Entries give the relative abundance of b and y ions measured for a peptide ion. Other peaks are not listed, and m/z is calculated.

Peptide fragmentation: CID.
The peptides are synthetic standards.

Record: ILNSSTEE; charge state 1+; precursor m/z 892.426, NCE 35
277.10=0.02 [y2]
341.22=0.08 [b3]
378.15=0.07 [y3]
428.25=0.22 [b4]
465.18=0.11 [y4]
515.28=0.21 [b5]
552.21=0.25 [y5]
616.33=0.32 [b6]
666.26=0.55 [y6]
745.37=1.00 [b7]
779.34=0.06 [y7]

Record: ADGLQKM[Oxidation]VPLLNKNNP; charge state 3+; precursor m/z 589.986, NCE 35
230.11=0.01 [y2]
293.65=0.02 [y5++]
344.16=0.01 [y3]
350.19=0.02 [y6++]
357.18=0.03 [b4]
380.69=0.05 [b7++]
430.22=0.20 [b8++]
455.26=0.30 [y8++]
472.25=0.05 [y4]
478.75=0.10 [b9++]
485.24=0.04 [b5]
504.80=0.03 [y9++]
535.29=0.24 [b10++]
578.31=0.26 [y10++]
613.33=0.01 [b6]
642.36=0.03 [y11++]
648.85=0.04 [b12++]
699.38=0.17 [y6]
706.39=0.05 [y12++]
712.90=0.03 [b13++]
760.37=0.07 [b7]
762.93=0.02 [y13++]
769.92=0.06 [b14++]
791.44=0.06 [y14++]
812.46=0.05 [y7]
826.94=1.00 [b15++]
859.43=0.24 [b8]
909.52=0.18 [y8]
1069.57=0.01 [b10]

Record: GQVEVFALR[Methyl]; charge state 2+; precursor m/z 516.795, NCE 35
186.09=0.38 [b2]
189.13=0.09 [y1]
285.16=0.37 [b3]
302.22=0.20 [y2]
373.26=0.29 [y3]
374.72=0.03 [y6++]
414.20=0.22 [b4]
424.26=0.17 [y7++]
488.28=0.01 [y8++]
520.32=0.68 [y4]
619.39=0.51 [y5]
660.34=0.17 [b6]
731.37=0.14 [b7]
748.44=1.00 [y6]
844.46=0.15 [b8]
847.50=0.82 [y7]

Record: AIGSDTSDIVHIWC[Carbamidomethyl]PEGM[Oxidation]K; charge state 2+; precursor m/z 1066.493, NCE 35
351.17=0.05 [y3]
545.26=0.05 [b6]
577.27=0.35 [y5]
737.30=0.35 [y6]
747.32=0.20 [b8]
794.37=0.05 [y13++]
844.89=0.40 [y14++]
860.40=0.20 [b9]
902.41=0.10 [y15++]
919.92=0.05 [b17++]
923.38=0.80 [y7]
945.92=0.15 [y16++]
959.47=0.30 [b10]
974.43=0.40 [y17++]
993.44=0.15 [b18++]
1030.97=0.10 [y18++]
1036.46=0.55 [y8]
1096.53=0.45 [b11]
1173.52=0.80 [y9]
1209.61=1.00 [b12]
1272.59=0.35 [y10]
1385.67=0.25 [y11]
1395.69=0.55 [b13]
1500.70=0.05 [y12]
1555.72=0.50 [b14]
1781.82=0.15 [b16]

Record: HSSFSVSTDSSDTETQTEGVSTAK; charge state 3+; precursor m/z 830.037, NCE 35
312.13=0.02 [b3]
319.20=0.11 [y3]
366.67=0.02 [b7++]
406.23=0.39 [y4]
460.74=0.01 [y9++]
505.30=0.04 [y5]
511.26=0.03 [y10++]
518.22=0.01 [b10++]
546.23=0.01 [b5]
561.74=0.03 [b11++]
562.32=0.20 [y6]
575.78=0.04 [y11++]
626.31=0.06 [y12++]
645.30=0.11 [b6]
669.78=0.16 [b13++]
683.82=0.05 [y13++]
691.36=0.09 [y7]
732.33=0.04 [b7]
734.30=0.10 [b14++]
784.82=0.10 [b15++]
792.41=0.26 [y8]
848.85=0.04 [b16++]
899.37=0.09 [b17++]
920.47=0.09 [y9]
922.41=0.05 [y18++]
948.41=0.07 [b9]
963.90=0.21 [b18++]
992.41=0.08 [b19++]
1015.46=0.04 [y20++]
1021.52=0.18 [y10]
1035.44=0.06 [b10]
1041.94=1.00 [b20++]
1085.46=0.42 [b21++]
1122.47=0.04 [b11]
1132.51=0.04 [y22++]
1135.98=0.07 [b22++]
1150.56=0.03 [y11]
1171.50=0.09 [b23++]
1237.50=0.05 [b12]
1251.61=0.02 [y12]
1338.54=0.02 [b13]
1366.63=0.01 [y13]
1453.67=0.02 [y14]
1467.59=0.04 [b14]
1568.63=0.01 [b15]

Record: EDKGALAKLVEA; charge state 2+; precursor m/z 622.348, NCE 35
219.10=0.09 [y2]
318.17=0.07 [y3]
343.18=0.02 [b7++]
373.17=0.03 [b3]
407.76=0.02 [y8++]
430.19=0.05 [b4]
431.25=0.05 [y4]
436.27=0.02 [y9++]
463.77=0.06 [b9++]
500.31=0.48 [y10++]
501.23=0.25 [b5]
513.30=0.26 [b10++]
557.83=0.24 [y11++]
559.34=0.33 [y5]
577.82=1.00 [b11++]
630.38=0.17 [y6]
685.35=0.15 [b7]
743.47=0.28 [y7]
813.45=0.18 [b8]
814.50=0.13 [y8]
871.52=0.36 [y9]
926.53=0.16 [b9]
999.62=0.01 [y10]
1025.60=0.42 [b10]

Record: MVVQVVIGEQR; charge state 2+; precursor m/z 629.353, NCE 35
231.12=0.10 [b2]
301.67=0.03 [y5++]
303.18=0.10 [y2]
330.18=0.11 [b3]
400.73=0.02 [y7++]
432.22=0.24 [y3]
458.24=0.13 [b4]
464.76=0.03 [y8++]
489.24=1.00 [y4]
514.30=0.31 [y9++]
557.31=0.43 [b5]
563.83=0.07 [y10++]
602.33=0.71 [y5]
656.38=0.30 [b6]
701.39=0.75 [y6]
769.46=0.54 [b7]
800.46=0.35 [y7]
826.49=0.19 [b8]
928.52=0.23 [y8]
955.53=0.10 [b9]
1027.59=0.15 [y9]
1083.59=0.09 [b10]
1126.66=0.01 [y10]

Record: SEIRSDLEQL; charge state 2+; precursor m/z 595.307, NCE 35
217.08=0.04 [b2]
260.16=0.09 [y2]
330.17=0.01 [b3]
389.20=0.04 [y3]
465.73=0.16 [b8++]
486.27=0.15 [b4]
487.27=0.03 [y8++]
502.29=0.02 [y4]
529.76=1.00 [b9++]
573.30=0.04 [b5]
688.33=0.04 [b6]
704.35=0.03 [y6]
801.41=0.21 [b7]
860.45=0.02 [y7]
930.45=0.31 [b8]
973.53=0.04 [y8]
1058.51=0.07 [b9]